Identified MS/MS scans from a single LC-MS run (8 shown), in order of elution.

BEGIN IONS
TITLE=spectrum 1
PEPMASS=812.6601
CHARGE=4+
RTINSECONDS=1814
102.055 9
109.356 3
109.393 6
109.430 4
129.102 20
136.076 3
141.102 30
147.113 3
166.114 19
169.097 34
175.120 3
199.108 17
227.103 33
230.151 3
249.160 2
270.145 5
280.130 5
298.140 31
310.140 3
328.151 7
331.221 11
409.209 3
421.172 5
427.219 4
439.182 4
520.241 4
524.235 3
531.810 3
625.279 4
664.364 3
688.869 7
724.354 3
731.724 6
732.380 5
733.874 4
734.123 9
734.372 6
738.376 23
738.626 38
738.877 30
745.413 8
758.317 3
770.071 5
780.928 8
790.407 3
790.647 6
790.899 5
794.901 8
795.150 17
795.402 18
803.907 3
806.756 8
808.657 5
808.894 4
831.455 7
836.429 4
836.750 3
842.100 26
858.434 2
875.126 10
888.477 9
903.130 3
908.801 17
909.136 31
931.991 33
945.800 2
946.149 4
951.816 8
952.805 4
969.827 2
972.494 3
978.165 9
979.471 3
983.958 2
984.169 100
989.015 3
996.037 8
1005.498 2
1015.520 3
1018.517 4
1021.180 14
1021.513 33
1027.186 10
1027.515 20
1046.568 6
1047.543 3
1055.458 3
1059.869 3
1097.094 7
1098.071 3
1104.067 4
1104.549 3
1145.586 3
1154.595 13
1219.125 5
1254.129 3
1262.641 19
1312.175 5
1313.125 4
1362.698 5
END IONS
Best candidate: APEPETVSEDTTKSNTALGQELYINIDRR 0.99
Theoretical neutral mass: 3246.6004 Da
Residues the ladder does not order: G19-E21, L22-D27
Fragment annotation:
175.120	y1
331.221	y2
166.114	y2 2+
531.810	y8 2+
688.869	y11 2+
745.413	y12 2+
780.928	y13 2+
831.455	y14 2+
888.477	y15 2+
931.991	y16 2+
996.037	y17 2+
664.364	y17 3+
1046.568	y18 2+
1097.094	y19 2+
731.724	y19 3+
1154.595	y20 2+
770.071	y20 3+
1219.125	y21 2+
1262.641	y22 2+
842.100	y22 3+
1312.175	y23 2+
875.126	y23 3+
1362.698	y24 2+
908.801	y24 3+
951.816	y25 3+
984.169	y26 3+
738.376	y26 4+
1027.186	y27 3+
794.901	y28 4+
169.097	b2
298.140	b3
524.235	b5
625.279	b6
724.354	b7
1055.458	b10
1145.586	y20-H2O 2+
1254.129	y22-NH3 2+
280.130	b3-H2O
141.102	a2
270.145	a3
199.108	int PE-CO
227.103	int PE
230.151	int TK
310.140	int PET-H2O
328.151	int PET
427.219	int PETV
102.055	immonium E
136.076	immonium Y
738.626	y26 4+ M+1
738.877	y26 4+ M+2
795.150	y28 4+ M+1
795.402	y28 4+ M+2
909.136	y24 3+ M+1
1027.515	y27 3+ M+1

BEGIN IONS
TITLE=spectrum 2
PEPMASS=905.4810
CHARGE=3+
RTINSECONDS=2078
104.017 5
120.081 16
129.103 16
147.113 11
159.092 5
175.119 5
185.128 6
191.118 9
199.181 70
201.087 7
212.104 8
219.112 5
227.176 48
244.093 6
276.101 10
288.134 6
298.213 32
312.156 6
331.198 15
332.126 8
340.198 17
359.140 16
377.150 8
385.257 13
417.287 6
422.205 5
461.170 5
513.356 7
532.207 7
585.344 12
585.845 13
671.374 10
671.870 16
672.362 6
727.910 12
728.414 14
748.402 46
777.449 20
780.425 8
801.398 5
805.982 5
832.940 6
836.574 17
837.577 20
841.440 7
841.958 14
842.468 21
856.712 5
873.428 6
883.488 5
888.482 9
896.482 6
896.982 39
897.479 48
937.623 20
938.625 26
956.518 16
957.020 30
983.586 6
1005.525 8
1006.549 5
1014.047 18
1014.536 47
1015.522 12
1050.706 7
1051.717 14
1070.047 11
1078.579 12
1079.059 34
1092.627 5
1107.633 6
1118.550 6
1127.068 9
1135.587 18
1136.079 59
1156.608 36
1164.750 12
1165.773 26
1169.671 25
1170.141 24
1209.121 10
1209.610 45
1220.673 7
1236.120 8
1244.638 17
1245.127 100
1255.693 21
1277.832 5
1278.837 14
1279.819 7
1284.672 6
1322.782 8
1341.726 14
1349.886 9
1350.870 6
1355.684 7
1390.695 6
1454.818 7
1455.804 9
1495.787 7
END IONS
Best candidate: LIAFNEDTQEVIGDWGPRPSKLTK 0.99
Theoretical neutral mass: 2713.4075 Da
Residues the ladder does not order: N5-E6, T8-Q9, G13-D14, G16-P19, S20-T23
Fragment annotation:
147.113	y1
983.586	y9
1169.671	y10
585.344	y10 2+
1341.726	y12
671.374	y12 2+
1454.818	y13
727.910	y13 2+
777.449	y14 2+
841.958	y15 2+
956.518	y17 2+
1014.047	y18 2+
1135.587	y20 2+
1209.121	y21 2+
1244.638	y22 2+
227.176	b2
298.213	b3
1070.047	b19 2+
1284.672	b23 2+
129.103	y1-H2O
896.982	y16-H2O 2+
897.479	y16-NH3 2+
1005.525	y18-NH3 2+
1127.068	y20-NH3 2+
1236.120	y22-NH3 2+
1355.684	b12-H2O
199.181	a2
120.081	immonium F
159.092	immonium W
585.845	y10 2+ M+1
671.870	y12 2+ M+1
728.414	y13 2+ M+1
957.020	y17 2+ M+1
Likely also present: EAMEALNITPIIKPIR, 2+, precursor 905.02. Ions: y1 175.119, b2 201.087, b3 332.126, y3 385.257, b4 461.170, b5 532.207, y7 836.574, y8 937.623, y9 1050.706, y10 1164.750, y11 1277.832

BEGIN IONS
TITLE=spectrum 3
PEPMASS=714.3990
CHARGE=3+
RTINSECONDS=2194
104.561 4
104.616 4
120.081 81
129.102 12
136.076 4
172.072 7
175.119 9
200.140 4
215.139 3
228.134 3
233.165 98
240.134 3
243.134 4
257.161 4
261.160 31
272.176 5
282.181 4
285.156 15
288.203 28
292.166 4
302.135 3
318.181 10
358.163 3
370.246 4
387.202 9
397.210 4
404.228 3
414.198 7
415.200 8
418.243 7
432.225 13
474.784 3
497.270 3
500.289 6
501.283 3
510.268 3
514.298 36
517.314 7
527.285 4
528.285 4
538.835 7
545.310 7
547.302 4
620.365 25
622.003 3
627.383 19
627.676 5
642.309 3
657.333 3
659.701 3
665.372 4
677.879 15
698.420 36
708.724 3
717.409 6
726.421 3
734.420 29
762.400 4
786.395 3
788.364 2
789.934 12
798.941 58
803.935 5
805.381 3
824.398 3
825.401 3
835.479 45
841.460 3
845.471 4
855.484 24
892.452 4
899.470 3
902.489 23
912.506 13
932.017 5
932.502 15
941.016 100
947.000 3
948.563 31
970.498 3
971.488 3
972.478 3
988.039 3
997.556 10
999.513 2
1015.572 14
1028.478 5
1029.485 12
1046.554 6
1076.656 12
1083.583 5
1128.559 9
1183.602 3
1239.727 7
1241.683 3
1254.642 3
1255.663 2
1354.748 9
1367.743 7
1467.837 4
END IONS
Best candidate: FLGNIELDYKLHALPELR 0.99
Theoretical neutral mass: 2140.1681 Da
Residues the ladder does not order: P15-E16
Fragment annotation:
175.119	y1
288.203	y2
514.298	y4
627.383	y5
698.420	y6
835.479	y7
418.243	y7 2+
948.563	y8
474.784	y8 2+
1076.656	y9
538.835	y9 2+
1239.727	y10
620.365	y10 2+
1354.748	y11
677.879	y11 2+
1467.837	y12
734.420	y12 2+
798.941	y13 2+
855.484	y14 2+
912.506	y15 2+
941.016	y16 2+
627.676	y16 3+
997.556	y17 2+
665.372	y17 3+
261.160	b2
318.181	b3
432.225	b4
545.310	b5
497.270	y4-NH3
789.934	y13-H2O 2+
932.017	y16-H2O 2+
932.502	y16-NH3 2+
415.200	b4-NH3
528.285	b5-NH3
233.165	a2
404.228	a4
517.314	a5
708.724	precursor-NH3 3+
172.072	int GN
200.140	int NI-CO
215.139	int IE-CO
228.134	int NI
243.134	int IE
282.181	int ALP
285.156	int LGN
292.166	int YK
358.163	int ELD
414.198	int GNIE
120.081	immonium F
136.076	immonium Y
Likely also present: EATIIGQGIGMALR, 2+, precursor 715.40. Ions: b3 302.135, y5 547.302, y7 717.409, y8 845.471, y9 902.489, y10 1015.572

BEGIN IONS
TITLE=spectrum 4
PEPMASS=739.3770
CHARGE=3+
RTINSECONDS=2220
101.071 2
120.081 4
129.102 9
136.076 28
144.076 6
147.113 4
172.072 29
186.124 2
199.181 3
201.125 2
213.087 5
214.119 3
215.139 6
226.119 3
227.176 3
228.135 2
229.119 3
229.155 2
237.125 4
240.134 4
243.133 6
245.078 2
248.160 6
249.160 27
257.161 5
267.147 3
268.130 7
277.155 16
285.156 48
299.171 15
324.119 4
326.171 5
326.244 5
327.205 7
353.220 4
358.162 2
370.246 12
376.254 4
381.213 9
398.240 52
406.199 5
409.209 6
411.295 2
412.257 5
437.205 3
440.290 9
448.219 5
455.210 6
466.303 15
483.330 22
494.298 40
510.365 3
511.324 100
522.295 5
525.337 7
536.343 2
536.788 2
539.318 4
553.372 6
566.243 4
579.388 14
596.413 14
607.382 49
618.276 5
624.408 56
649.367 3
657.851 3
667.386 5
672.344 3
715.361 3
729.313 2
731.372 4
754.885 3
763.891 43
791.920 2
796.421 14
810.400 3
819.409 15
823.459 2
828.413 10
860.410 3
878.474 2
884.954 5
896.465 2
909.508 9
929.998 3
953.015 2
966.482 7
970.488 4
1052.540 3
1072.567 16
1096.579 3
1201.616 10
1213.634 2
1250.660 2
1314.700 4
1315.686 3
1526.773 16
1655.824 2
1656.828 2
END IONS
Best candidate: NGLYIEPDLEYIEQYKTK 0.99
Theoretical neutral mass: 2215.1049 Da
Residues the ladder does not order: N1-G2, E13-Q14
Fragment annotation:
147.113	y1
248.160	y2
376.254	y3
539.318	y4
796.421	y6
909.508	y7
1072.567	y8
536.788	y8 2+
1201.616	y9
1314.700	y10
657.851	y10 2+
715.361	y11 2+
1526.773	y12
763.891	y12 2+
1655.824	y13
828.413	y13 2+
884.954	y14 2+
966.482	y15 2+
172.072	b2
285.156	b3
448.219	b4
129.102	y1-H2O
522.295	y4-NH3
649.367	y5-H2O
754.885	y12-H2O 2+
819.409	y13-H2O 2+
267.147	b3-H2O
268.130	b3-NH3
144.076	a2
257.161	a3
326.171	int PDL
358.162	int DLE
406.199	int YIE
455.210	int IEPD
618.276	int PDLEY
101.071	immonium Q
136.076	immonium Y
1656.828	y13 M+1

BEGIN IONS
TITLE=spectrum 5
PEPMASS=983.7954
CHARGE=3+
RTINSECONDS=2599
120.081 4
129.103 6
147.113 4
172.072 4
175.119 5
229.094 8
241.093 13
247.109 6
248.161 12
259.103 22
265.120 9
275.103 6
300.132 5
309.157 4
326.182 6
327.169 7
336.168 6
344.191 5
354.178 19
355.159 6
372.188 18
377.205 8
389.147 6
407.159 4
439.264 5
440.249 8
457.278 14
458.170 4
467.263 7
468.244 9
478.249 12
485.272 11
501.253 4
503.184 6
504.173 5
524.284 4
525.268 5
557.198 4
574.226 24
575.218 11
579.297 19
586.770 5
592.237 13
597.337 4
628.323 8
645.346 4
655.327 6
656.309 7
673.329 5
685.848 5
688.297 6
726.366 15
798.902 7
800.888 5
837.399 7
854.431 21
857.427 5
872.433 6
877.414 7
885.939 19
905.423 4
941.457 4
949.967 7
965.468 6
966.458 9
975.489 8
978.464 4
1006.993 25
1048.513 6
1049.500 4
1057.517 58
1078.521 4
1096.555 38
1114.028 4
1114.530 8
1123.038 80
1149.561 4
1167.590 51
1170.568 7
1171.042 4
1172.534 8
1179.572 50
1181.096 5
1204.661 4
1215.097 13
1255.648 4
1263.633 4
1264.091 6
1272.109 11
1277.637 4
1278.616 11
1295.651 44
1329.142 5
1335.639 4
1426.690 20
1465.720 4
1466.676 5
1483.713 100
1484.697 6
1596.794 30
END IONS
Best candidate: EYNNALMTNQGLTEDEARAITEYFR 0.99
Theoretical neutral mass: 2948.3611 Da
Residues the ladder does not order: E1-Y2, T13-E14, E16-F24
Fragment annotation:
175.119	y1
1255.648	y10
628.323	y10 2+
685.848	y11 2+
800.888	y13 2+
857.427	y14 2+
885.939	y15 2+
949.967	y16 2+
1006.993	y17 2+
1057.517	y18 2+
1123.038	y19 2+
1179.572	y20 2+
1215.097	y21 2+
1272.109	y22 2+
1329.142	y23 2+
407.159	b3
592.237	b5
877.414	y15-NH3 2+
941.457	y16-NH3 2+
1048.513	y18-H2O 2+
1114.028	y19-H2O 2+
1114.530	y19-NH3 2+
1170.568	y20-H2O 2+
275.103	b2-H2O
389.147	b3-H2O
503.184	b4-H2O
504.173	b4-NH3
574.226	b5-H2O
575.218	b5-NH3
688.297	b6-NH3
265.120	a2
300.132	int NNA
120.081	immonium F
Likely also present: GNSLLGMQALEQFTTETK, 2+, precursor 984.49. Ions: y1 147.113, b2 172.072, y2 248.161, b3 259.103, b4 372.188, y3 377.205, y4 478.249, b5 485.272, y5 579.297, y6 726.366, y7 854.431, b9 872.433, y9 1096.555, y10 1167.590, y11 1295.651, y12 1426.690, y13 1483.713, y14 1596.794

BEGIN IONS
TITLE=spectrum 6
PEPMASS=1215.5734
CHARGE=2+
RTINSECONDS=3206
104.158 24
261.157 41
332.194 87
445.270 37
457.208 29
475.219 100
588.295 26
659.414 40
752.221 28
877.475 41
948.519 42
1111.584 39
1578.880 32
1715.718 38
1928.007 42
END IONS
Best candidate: (pyro)-QYSIIQGGDGGMEYAMSTLIAGGK 0.90
Theoretical neutral mass: 2429.1243 Da
Residues the ladder does not order: Q1-I4, Q6-E13, M16-S17, T18-L19, G22-K24
Fragment annotation:
261.157	y3
332.194	y4
445.270	y5
659.414	y7
877.475	y9
948.519	y10
1111.584	y11
475.219	b4
588.295	b5
457.208	b4-H2O

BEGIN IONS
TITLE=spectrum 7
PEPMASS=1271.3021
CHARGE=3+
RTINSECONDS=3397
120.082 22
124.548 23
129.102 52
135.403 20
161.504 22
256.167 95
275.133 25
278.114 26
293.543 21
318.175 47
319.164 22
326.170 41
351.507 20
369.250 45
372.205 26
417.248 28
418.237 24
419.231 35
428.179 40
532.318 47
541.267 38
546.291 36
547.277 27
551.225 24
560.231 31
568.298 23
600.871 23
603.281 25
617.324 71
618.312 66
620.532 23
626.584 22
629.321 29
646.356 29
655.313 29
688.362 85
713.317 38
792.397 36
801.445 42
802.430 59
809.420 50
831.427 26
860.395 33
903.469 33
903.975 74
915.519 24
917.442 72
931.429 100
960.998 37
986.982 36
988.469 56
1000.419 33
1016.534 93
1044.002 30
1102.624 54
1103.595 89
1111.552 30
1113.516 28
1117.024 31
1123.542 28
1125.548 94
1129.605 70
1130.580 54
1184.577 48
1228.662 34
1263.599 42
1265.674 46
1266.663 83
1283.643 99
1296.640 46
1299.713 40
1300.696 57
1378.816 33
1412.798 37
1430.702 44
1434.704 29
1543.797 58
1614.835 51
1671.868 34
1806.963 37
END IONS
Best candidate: AAILYNYIDEEIDNAIANPTDNLYSTLLAAEVNGK 0.90
Theoretical neutral mass: 3810.8840 Da
Residues the ladder does not order: A1-I3, I8-N18, P19-L23, S25-L27, N33-K35
Fragment annotation:
318.175	y3
417.248	y4
546.291	y5
617.324	y6
688.362	y7
801.445	y8
1102.624	y11
1265.674	y12
903.469	y17 2+
256.167	b3
369.250	b4
532.318	b5
646.356	b6
809.420	b7
129.102	y1-H2O
629.321	b6-NH3
792.397	b7-NH3
428.179	int NPTD

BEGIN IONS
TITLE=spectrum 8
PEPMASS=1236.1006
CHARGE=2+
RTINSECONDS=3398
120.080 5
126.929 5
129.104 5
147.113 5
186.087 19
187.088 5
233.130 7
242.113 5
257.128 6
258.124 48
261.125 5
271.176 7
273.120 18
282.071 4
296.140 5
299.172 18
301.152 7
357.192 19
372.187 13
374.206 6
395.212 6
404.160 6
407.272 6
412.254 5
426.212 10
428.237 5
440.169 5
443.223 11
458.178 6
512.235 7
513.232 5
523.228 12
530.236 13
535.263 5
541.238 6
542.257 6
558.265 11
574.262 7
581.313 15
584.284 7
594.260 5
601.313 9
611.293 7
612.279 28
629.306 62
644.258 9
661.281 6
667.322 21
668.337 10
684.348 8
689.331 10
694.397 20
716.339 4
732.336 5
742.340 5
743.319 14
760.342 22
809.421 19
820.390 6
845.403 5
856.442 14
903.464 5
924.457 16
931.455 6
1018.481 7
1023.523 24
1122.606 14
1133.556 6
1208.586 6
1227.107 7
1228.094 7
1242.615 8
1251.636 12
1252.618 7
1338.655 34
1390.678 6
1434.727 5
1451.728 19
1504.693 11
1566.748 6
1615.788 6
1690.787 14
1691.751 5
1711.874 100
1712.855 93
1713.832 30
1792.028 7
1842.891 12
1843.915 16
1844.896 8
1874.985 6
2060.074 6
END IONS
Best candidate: AWVSNAMPYLSEVVDDLC[+71.0371]FIK 0.90
Fragment annotation:
147.113	y1
407.272	y3
581.313	y4
694.397	y5
809.421	y6
924.457	y7
1023.523	y8
1122.606	y9
1251.636	y10
1338.655	y11
1451.728	y12
1711.874	y14
856.442	y14 2+
1842.891	y15
258.124	b2
357.192	b3
558.265	b5
629.306	b6
760.342	b7
1133.556	b10
129.104	y1-H2O
1434.727	y12-NH3
426.212	b4-H2O
541.238	b5-NH3
611.293	b6-H2O
612.279	b6-NH3
742.340	b7-H2O
743.319	b7-NH3
601.313	a6
1227.107	precursor-H2O 2+
186.087	int NA
233.130	int PY-CO
261.125	int PY
273.120	int SNA
301.152	int VSN
372.187	int VSNA
374.206	int PYL
404.160	int SNAM
120.080	immonium F
187.088	int NA M+1

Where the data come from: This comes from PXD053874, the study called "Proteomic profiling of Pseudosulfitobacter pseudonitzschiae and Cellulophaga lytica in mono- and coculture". Organisms in this study: Cellulophaga lytica and Pseudosulfitobacter pseudonitzschiae. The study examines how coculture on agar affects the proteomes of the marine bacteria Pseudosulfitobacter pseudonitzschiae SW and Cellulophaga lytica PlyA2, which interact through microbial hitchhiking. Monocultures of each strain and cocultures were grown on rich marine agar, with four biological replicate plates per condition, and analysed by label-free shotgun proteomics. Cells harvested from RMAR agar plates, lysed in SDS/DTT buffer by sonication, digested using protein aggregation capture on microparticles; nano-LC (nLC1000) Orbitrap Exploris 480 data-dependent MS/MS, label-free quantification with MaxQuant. Sample details: material: cells from agar colonies; medium: RMAR agar (1.2% agar). Digest: trypsin. How were the spectra acquired? On Orbitrap Exploris 480, using HCD.